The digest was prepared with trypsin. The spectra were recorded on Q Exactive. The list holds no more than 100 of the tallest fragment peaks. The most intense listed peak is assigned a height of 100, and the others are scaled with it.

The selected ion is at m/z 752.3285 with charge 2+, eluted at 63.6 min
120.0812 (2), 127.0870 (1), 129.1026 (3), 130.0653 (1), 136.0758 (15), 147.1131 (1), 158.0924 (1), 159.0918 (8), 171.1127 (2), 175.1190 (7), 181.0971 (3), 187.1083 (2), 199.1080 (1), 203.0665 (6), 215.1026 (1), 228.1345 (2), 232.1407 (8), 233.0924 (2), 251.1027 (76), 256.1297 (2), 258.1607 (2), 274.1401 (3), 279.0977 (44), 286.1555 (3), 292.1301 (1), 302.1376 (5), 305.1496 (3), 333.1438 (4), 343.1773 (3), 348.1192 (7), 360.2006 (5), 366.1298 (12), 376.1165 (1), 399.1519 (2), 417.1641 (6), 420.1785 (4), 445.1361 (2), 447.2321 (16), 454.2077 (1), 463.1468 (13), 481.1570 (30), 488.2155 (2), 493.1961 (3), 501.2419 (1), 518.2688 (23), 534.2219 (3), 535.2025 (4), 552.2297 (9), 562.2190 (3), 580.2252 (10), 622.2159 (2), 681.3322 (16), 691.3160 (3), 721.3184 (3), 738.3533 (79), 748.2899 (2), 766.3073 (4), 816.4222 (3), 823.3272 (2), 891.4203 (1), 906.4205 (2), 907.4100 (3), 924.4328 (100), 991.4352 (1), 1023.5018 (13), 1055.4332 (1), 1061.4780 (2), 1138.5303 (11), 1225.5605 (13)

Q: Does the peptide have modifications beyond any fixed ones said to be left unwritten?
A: No.

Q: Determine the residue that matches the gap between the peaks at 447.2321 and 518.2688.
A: The separation is 71.0367, consistent with alanine (A) at residue mass 71.0371.

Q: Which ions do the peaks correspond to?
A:
175.1190	y1+ +R
232.1407	y2+ +G
360.2006	y3+ +Q
447.2321	y4+ +S
518.2688	y5+ +A
681.3322	y6+ +Y
738.3533	y7+ +G
924.4328	y8+ +W
1023.5018	y9+ +V
1138.5303	y10+ +D
1225.5605	y11+ +S
279.0977	b2+ +DY
366.1298	b3+ +S
481.1570	b4+ +D
580.2252	b5+ +V
766.3073	b6+ +W
823.3272	b7+ +G
158.0924	y1-NH3+
501.2419	y5-NH3+
906.4205	y8-H2O+
907.4100	y8-NH3+
454.2077	y8-NH3++
348.1192	b3-H2O+
463.1468	b4-H2O+
562.2190	b5-H2O+
748.2899	b6-H2O+
251.1027	a2+
552.2297	a5+
187.1083	int. DV-CO
203.0665	int. SD
215.1026	int. DV
258.1607	int. VW-CO
286.1555	int. VW
292.1301	int. GYA
302.1376	int. SDV
343.1773	int. VWG
488.2155	int. SDVW
136.0758	imm. Y
159.0918	imm. W

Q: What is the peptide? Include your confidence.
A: DYSDVWGYASQGR (prob. 0.99)

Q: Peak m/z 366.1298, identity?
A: At m/z 366.1298 the ion is b3+, which denotes the first 3 residues (DYS), charge 1+.

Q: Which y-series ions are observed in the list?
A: y1, y2, y3, y4, y5, y6, y7, y8, y9, y10 and y11.

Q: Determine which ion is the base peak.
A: The peak at m/z 924.4328 is y8+: the last 8 residues (WGYASQGR), charge 1+.

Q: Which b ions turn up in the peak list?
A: b2, b3, b4, b5, b6 and b7.